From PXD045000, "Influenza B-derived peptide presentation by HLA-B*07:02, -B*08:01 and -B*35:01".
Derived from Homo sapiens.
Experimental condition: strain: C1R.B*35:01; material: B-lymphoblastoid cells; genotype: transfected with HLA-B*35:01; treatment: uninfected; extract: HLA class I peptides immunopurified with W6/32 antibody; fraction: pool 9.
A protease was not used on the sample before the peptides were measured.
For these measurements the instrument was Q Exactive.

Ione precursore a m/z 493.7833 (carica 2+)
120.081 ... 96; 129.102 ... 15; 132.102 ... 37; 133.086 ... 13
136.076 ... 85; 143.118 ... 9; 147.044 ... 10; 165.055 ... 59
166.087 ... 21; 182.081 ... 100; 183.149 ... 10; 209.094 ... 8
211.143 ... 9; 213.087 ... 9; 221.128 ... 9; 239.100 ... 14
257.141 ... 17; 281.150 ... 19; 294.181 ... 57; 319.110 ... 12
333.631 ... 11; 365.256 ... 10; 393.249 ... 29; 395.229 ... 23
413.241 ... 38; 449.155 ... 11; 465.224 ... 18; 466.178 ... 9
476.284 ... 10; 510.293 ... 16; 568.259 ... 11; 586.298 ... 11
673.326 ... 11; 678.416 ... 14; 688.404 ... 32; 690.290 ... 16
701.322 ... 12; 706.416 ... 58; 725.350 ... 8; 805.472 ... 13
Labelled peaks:
y1	182.081
y2	281.150
b4	413.241
b5	510.293
b7	706.416
b3-H2O	294.181
b4-H2O	395.229
b7-H2O	688.404
a7	678.416
int PL-CO	183.149
int PL	211.143
int PPVV	393.249
imm Y	136.076
Suggested sequence: TPLTPPVVY
Est. probability: 95%
Modified residues: none; Monoisotopic mass: 985.5484 Da; Precursor error: +3.7 ppm; Share of listed intensity explained: 51%; Bonds covered: 4 of 8; Neutral mass: 985.552 Da